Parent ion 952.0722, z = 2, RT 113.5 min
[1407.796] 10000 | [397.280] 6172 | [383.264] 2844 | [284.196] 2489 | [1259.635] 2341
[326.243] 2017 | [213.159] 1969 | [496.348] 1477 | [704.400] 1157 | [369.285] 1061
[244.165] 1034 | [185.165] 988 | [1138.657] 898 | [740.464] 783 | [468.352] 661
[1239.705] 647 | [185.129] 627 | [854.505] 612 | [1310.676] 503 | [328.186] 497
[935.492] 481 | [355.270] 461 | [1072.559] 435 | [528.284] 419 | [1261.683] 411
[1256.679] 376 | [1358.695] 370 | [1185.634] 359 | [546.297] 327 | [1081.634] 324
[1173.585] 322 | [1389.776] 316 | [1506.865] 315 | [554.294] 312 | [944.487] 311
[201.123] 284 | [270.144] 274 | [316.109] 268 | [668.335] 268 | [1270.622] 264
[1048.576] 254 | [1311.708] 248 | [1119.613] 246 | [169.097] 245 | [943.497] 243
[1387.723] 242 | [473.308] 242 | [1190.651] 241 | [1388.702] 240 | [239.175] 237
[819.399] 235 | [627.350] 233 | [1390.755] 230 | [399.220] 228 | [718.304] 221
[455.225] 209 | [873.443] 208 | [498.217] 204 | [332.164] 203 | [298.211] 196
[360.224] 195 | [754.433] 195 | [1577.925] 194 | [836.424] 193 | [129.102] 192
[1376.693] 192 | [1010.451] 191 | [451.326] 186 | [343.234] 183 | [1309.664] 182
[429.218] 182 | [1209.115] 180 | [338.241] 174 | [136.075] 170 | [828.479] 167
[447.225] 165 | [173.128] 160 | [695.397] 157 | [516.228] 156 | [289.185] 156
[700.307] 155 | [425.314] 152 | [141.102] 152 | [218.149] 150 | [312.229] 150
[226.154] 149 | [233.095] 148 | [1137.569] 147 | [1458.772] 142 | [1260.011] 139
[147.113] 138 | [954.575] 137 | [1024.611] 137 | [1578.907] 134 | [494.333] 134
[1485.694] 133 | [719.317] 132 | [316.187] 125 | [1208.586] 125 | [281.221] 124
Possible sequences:
- IVIAVPATGGAVNPAVLAAAK (99%)
Error: -0.2 ppm | Backbone bonds with an ion: 15 of 20 | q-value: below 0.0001 | Precursor neutral mass: 1902.130 Da | Order not shown by the fragments: I1-V2, P6-A7, A11-V12, P14-V16
Peaks accounted for:
129.102 → y1-H2O
141.102 → int(PA-CO)
147.113 → y1
169.097 → int(PA)
185.129 → int(IA)
185.165 → a2
201.123 → y2-NH3
213.159 → b2
218.149 → y2
270.144 → int(PAT)
284.196 → int(VIA)
289.185 → y3
326.243 → b3
360.224 → y4
369.285 → a4
383.264 → int(VIAV)
397.280 → b4
455.225 → int(PATGGA)
468.352 → a5
473.308 → y5
496.348 → b5
695.397 → y16-H2O^2+
704.400 → y16^2+
740.464 → y8
854.505 → y9
1024.611 → y11
1081.634 → y12
1138.657 → y13
1239.705 → y14
1389.776 → y16-H2O
1390.755 → y16-NH3
1407.796 → y16
1506.865 → y17
Further peaks fit a co-eluting peptide: SLDEAMALEDGDVTLVPK, 2+, precursor 951.98. Ions: y2 244.165, y3 343.234, b5 516.228, b7 718.304, y8 828.479, y11 1185.634

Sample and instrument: Digestion of the proteins employed trypsin. MS2 spectra: HCD, acquired on Orbitrap Exploris 480.